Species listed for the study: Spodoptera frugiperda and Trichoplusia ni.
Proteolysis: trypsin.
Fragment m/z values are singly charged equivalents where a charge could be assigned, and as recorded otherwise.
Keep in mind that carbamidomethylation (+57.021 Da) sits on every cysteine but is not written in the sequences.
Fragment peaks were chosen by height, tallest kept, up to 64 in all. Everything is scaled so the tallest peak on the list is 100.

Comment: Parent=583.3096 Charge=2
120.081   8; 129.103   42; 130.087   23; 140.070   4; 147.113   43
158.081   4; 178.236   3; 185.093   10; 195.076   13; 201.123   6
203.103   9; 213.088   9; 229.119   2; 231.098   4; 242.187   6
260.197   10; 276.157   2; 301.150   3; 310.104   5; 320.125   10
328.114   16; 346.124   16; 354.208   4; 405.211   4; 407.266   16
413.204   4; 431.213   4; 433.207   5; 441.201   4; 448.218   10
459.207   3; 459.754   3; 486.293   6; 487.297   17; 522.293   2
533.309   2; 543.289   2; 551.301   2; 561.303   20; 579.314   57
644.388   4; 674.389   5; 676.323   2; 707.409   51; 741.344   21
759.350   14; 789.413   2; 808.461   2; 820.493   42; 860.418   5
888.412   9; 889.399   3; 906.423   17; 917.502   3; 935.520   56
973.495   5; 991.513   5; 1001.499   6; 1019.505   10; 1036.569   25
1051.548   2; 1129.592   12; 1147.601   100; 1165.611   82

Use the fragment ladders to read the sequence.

From precursor m/z 583.3096 and charge 2+, the neutral mass comes to 1164.605 Da.

y series, read from the C-terminus, beginning at water plus a proton (19.018):
y1 147.113: +128.095 = K
y2 260.197: +113.084 = L/I
y3 407.266: +147.069 = F
y4 522.293: +115.027 = D
y5 579.314: +57.021 = G
y6 707.409: +128.095 = K
y7 820.493: +113.084 = L/I
y8 935.520: +115.027 = D
y9 1036.569: +101.049 = T
Spacing between the final y ion and MH+: 129.04 = E

From a start of one proton (1.007), the b ions read from the N-terminal end:
b2 231.098: +230.091 = a gap that fits E + T, or M + V (order open)
b3 346.124: +115.026 = D
b4 459.207: +113.083 = L/I
b(n) 759.350: +300.143 = a stretch of undetermined residues
b(n) 906.423: +147.073 = F
b(n) 1019.505: +113.082 = L/I
Between the last b ion and the whole peptide (MH+ - H2O): 128.10 = K

Matched peptide: ETDLKGDFLK. Calculated mass: 1164.603 Da. These steps cannot tell L from I.

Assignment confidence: confident
Fragment matches: 1165.611 (p); 579.314 (y5); 935.520 (y8); 707.409 (y6); 147.113 (y1); 129.103 (y1-H2O); 820.493 (y7); 1036.569 (y9); 130.087 (y1-NH3); 741.344 (b7-H2O); 561.303 (y5-H2O); 906.423 (b8); 346.124 (b3); 407.266 (y3); 328.114 (b3-H2O); 759.350 (b7); 1019.505 (b9); 320.125 (GDF internal); 448.218 (KGDF internal); 260.197 (y2); 213.088 (b2-H2O); 888.412 (b8-H2O); 203.103 (a2); 120.081 (imm F); 1001.499 (b9-H2O); 242.187 (y2-H2O); 201.123 (DL-CO internal); 433.207 (GDFL internal); 991.513 (a9); 354.208 (y6²⁺); 431.213 (a4); 441.201 (b4-H2O); 231.098 (b2); 301.150 (KGD internal); 917.502 (y8-H2O); 459.207 (b4); 459.754 (y8-NH3²⁺); 889.399 (b8-NH3); 522.293 (y4); 229.119 (DL internal)